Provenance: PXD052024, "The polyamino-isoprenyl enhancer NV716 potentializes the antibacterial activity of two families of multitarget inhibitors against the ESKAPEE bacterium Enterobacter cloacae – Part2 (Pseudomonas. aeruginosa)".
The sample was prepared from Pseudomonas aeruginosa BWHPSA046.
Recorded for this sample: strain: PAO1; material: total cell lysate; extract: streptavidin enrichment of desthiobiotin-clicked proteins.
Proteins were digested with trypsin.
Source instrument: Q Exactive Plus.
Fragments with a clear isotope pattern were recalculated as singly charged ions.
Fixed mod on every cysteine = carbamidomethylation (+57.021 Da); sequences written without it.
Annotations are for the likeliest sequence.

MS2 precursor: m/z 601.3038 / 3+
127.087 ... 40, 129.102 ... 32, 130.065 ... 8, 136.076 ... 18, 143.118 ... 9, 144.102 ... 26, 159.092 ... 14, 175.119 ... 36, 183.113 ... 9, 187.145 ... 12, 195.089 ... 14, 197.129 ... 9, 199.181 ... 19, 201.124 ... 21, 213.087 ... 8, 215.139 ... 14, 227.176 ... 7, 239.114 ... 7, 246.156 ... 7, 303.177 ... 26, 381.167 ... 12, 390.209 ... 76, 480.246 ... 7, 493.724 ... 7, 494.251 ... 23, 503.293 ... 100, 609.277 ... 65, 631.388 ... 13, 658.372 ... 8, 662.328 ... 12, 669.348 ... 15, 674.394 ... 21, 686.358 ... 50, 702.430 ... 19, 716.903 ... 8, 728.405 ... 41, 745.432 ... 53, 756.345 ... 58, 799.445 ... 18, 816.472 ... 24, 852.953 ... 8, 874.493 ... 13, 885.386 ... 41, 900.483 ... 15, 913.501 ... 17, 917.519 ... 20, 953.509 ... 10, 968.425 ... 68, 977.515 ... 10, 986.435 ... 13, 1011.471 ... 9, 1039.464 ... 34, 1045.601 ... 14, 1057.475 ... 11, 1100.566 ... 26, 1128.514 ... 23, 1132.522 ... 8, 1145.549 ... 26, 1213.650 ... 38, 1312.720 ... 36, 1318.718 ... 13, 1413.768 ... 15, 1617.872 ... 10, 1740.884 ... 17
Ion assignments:
- y1 +R, 175.119
- y2 +A, 246.156
- y3 +G, 303.177
- y4 +S, 390.209
- y5 +L, 503.293
- y6 +K(+43.01), 674.394
- y7 +A, 745.432
- y8 +A, 816.472
- y9 +T, 917.519
- b2 +HG, 195.089
- b3 +W, 381.167
- b4 +L, 494.251
- b5 +D, 609.277
- b6 +F, 756.345
- b7 +E, 885.386
- b8 +T, 986.435
- b8 2+, 493.724
- b9 +A, 1057.475
- b10 +A, 1128.514
- y7-NH3, 728.405
- y8-NH3, 799.445
- y9-NH3, 900.483
- b8-H2O, 968.425
- b9-H2O, 1039.464
- int. LS-H2O, 183.113
- int. LS, 201.124
- immonium W, 159.092
Putative peptide: HGWLDFETAAK(+43.01)LSGAR, probability 90%
Modifications: carbamylation on K11
Precursor mass error: -0.6 ppm
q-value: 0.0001
From protein: Serine--tRNA ligase (serS, Q9I0M6)
Location: 146-161
Organism: Pseudomonas aeruginosa